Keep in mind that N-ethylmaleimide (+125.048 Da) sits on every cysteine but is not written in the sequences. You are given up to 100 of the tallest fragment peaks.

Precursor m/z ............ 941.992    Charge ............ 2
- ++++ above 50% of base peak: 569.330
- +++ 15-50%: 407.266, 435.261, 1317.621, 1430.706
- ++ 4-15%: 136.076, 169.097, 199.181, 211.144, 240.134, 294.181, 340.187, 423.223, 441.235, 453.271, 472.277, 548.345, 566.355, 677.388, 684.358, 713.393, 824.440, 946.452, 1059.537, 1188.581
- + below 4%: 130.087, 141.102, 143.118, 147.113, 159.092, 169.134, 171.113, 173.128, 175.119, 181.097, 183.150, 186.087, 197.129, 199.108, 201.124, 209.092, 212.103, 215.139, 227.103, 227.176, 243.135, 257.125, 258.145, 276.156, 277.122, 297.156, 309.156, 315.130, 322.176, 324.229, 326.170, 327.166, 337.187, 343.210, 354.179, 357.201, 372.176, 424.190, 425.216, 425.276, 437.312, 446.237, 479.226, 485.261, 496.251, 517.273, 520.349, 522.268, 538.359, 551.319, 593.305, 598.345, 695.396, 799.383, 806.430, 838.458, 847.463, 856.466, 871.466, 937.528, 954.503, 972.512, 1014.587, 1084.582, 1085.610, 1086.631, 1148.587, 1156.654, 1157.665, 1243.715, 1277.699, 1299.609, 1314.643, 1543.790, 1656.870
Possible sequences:
#1 EPLIIEEIFDDPPVEK (very strong, 99%)
Chemical formula: C87H135N17O29
Theoretical neutral mass: 1881.9612 Da
Bond coverage: 13 of 15
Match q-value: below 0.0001
Protein: Polynucleotide 5'-hydroxyl-kinase NOL9 (CG8414, A1ZA92)
Location: 375-390
Precursor neutral mass: 1881.969 Da
Order not fixed by the main ion series: E1-P2, P13-V14
Peak assignments: 130.09 [y1-NH3], 147.11 [y1], 169.13 [PV-CO internal], 183.15 [PL-CO internal], 197.13 [PV internal], 199.11 [a2], 199.18 [LI-CO internal], 209.09 [b2-H2O], 211.14 [PL internal], 215.14 [IE-CO internal], 227.10 [b2], 227.18 [LI internal], 243.14 [IE internal], 258.15 [y2-H2O], 276.16 [y2], 294.18 [PPV internal], 322.18 [b3-H2O], 324.23 [PLI internal], 326.17 [PVE internal], 340.19 [b3], 372.18 [IEE internal], 423.22 [PPVE internal], 425.28 [a4], 435.26 [b4-H2O], 437.31 [PLII internal], 453.27 [b4], 472.28 [y4], 485.26 [IIEE internal], 538.36 [a5], 548.35 [b5-H2O], 551.32 [y5-H2O], 566.36 [b5], 569.33 [y5], 677.39 [b6-H2O], 684.36 [y6], 695.40 [b6], 799.38 [y7], 806.43 [b7-H2O], 824.44 [b7], 937.53 [b8], 946.45 [y8], 1059.54 [y9], 1188.58 [y10], 1299.61 [y11-H2O], 1314.64 [b11], 1317.62 [y11], 1430.71 [y12], 1543.79 [y13], 1656.87 [y14]

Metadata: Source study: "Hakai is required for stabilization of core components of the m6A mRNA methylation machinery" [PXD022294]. The sample analysed here came from Drosophila melanogaster. Sample conditions: strain: S2R+; material: cells; genotype: control knockdown (lacZ dsRNA). Enzyme: trypsin. Fragment spectra were generated by HCD and measured on Q Exactive Plus.